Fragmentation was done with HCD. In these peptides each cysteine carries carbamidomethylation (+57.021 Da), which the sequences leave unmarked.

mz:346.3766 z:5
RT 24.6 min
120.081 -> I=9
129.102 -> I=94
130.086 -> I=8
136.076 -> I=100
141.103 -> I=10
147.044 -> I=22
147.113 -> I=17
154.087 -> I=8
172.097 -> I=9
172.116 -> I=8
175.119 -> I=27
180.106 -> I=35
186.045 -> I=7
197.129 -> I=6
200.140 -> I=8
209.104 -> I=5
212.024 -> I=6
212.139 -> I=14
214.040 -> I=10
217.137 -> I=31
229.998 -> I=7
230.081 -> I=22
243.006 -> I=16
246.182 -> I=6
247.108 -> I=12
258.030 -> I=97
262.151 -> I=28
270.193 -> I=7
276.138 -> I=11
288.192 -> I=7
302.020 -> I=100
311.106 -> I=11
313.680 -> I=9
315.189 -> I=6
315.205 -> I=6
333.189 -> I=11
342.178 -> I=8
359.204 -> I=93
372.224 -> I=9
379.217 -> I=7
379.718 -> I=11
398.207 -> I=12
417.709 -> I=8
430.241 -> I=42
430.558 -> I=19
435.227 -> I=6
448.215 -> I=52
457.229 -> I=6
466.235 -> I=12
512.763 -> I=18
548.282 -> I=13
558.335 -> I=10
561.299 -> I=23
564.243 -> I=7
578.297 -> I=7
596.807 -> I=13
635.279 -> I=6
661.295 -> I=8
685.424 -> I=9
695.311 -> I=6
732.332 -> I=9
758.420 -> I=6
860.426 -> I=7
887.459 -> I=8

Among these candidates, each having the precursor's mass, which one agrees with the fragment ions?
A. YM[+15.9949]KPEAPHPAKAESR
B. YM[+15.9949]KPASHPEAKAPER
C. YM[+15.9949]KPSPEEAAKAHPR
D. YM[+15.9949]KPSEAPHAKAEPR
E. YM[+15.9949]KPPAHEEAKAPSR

E, YM[+15.9949]KPPAHEEAKAPSR. Matched ions (b and y): 8 for A, 6 for B, 5 for C, 5 for D and 17 for E.

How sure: 99%
Interpreted peaks: {"y1+": 175.12, "y2+": 262.15, "y3+": 359.20, "y3++": 180.11, "y4+": 430.24, "y5+": 558.34, "y6++": 315.19, "y7+": 758.42, "y8+": 887.46, "y9++": 512.76, "y9+++": 342.18, "y10++": 548.28, "y11++": 596.81, "y11+++": 398.21, "y12+++": 430.56, "b2+": 311.11, "b12+++": 457.23, "y8-H2O++": 435.23, "b2-CH4SO+": 247.11, "int. PAHEE": 564.24, "int. PAHEEA": 635.28, "int. PPAHEE": 661.30, "Y immonium": 136.08}